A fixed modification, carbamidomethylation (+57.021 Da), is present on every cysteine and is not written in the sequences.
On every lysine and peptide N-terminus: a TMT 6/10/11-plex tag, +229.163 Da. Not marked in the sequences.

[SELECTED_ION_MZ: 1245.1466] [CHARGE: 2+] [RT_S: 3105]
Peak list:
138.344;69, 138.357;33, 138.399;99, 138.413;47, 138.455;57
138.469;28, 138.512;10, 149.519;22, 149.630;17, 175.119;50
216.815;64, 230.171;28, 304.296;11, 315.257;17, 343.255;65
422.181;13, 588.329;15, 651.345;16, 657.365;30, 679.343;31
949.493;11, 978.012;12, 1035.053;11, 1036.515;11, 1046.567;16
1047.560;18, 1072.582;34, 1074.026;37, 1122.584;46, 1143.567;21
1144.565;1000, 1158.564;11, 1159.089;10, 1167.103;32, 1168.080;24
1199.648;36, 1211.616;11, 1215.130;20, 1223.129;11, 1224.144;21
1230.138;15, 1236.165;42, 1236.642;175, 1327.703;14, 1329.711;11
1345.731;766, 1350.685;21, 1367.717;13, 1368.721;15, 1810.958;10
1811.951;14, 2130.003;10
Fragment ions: 175.12 y1 +R, 422.18 y3 +SC, 949.49 y8, 1345.73 y12, 1074.03 y20(2+), 343.26 b1 +L, 657.37 b4 +PGC, 1144.57 b9, 2130.00 y20-17, 315.26 a1, 1236.64 precursor-17(2+), 230.17 tag ion
Assignment: LPGCPPGVDPIVSFPVALSCR + a sodium ion in place of a proton (+21.982 Da) (site open)
Chance of being right: 0.40

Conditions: Derived from Rattus norvegicus. Experimental condition: material: adenohypophysis; multiplexed conditions: negative control and GnRH (gonadorelin) treated. For digestion, trypsin was used. Setup: Q Exactive HF, HCD.